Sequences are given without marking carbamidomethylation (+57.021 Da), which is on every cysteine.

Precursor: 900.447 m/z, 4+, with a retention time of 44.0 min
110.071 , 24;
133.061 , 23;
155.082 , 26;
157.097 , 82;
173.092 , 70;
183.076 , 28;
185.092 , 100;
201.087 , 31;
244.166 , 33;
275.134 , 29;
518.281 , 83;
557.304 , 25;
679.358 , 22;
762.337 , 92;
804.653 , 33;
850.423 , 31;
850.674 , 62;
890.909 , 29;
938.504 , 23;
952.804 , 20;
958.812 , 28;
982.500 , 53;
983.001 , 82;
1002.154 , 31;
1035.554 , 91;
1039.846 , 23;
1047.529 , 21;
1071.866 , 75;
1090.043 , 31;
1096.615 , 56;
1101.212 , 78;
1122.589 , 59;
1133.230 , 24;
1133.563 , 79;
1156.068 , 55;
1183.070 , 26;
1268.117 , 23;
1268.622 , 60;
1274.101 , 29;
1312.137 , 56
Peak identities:
- 110.071: H immonium
- 173.092: a2
- 183.076: b2-H2O
- 201.087: b2
- 244.166: y2
- 518.281: y9^2+
- 679.358: internal PLMIHS
- 938.504: y8
- 982.500: y17^2+
- 983.001: y17^2+ 13C
- 1035.554: y9
- 1071.866: y28^3+
- 1090.043: y19^2+
- 1122.589: y10
- 1133.230: y30^3+
- 1133.563: y30^3+ 13C
- 1268.117: y22^2+
- 1268.622: y22^2+ 13C
Leading candidate: EAPSPLMIHSPQMSQFQSLTHQSPPQQNVQPK at M+1, strong, 85%; none of these, very weak, 15%
Molecular formula: C156H245N45O49S2
Monoisotopic mass: 3596.7504 Da
Cleavages seen: 9 of 31
Protein: Bromodomain-containing protein 4 (BRD4, O60885)
Position in protein: 1061-1092

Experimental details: Biological source: Homo sapiens. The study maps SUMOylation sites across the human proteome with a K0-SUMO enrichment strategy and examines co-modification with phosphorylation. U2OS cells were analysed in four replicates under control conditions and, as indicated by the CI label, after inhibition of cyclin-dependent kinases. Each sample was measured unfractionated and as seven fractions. Sample details: strain: U2OS; material: cells; extract: SUMO-modified peptides enriched; method: Q Exactive HF, fractionated; fraction: fraction 6. Digest: trypsin. The spectra were recorded with HCD fragmentation.